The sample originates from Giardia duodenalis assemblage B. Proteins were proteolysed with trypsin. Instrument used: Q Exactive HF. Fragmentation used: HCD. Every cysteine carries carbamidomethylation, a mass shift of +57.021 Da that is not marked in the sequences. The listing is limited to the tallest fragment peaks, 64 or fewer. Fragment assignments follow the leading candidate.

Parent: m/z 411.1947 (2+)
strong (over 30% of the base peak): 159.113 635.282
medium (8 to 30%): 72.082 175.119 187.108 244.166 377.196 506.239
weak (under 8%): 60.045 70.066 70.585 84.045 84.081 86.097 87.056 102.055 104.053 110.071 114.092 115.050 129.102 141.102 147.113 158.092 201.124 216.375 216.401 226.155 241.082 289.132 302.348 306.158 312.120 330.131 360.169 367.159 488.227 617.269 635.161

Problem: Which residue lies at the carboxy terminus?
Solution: Arginine, R.

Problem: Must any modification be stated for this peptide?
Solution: Nope.

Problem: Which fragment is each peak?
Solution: 175.12 y1 +R, 306.16 y2 +M, 377.20 y3 +A, 506.24 y4 +E, 635.28 y5 +E, 187.11 b2 +SV, 158.09 y1-NH3, 289.13 y2-NH3, 360.17 y3-NH3, 488.23 y4-H2O, 617.27 y5-H2O, 60.05 a1, 159.11 a2, 312.12 int. EEA-H2O, 330.13 int. EEA, 72.08 imm V, 84.05 imm E-H2O, 102.06 imm E, 104.05 imm M

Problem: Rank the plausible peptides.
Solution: SVEEAMR, 99%

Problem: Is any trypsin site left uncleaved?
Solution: Zero.

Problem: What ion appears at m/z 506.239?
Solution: Peak at m/z 506.239, assigned y4: the last 4 residues (EAMR), charge 1+.

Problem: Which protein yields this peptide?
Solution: Peroxiredoxin 1/thioredoxin peroxidase (QR46_1347, A0A132NX20), residues 215 to 221 (other genes whose proteins hold it: 1).

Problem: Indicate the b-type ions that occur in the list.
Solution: b2.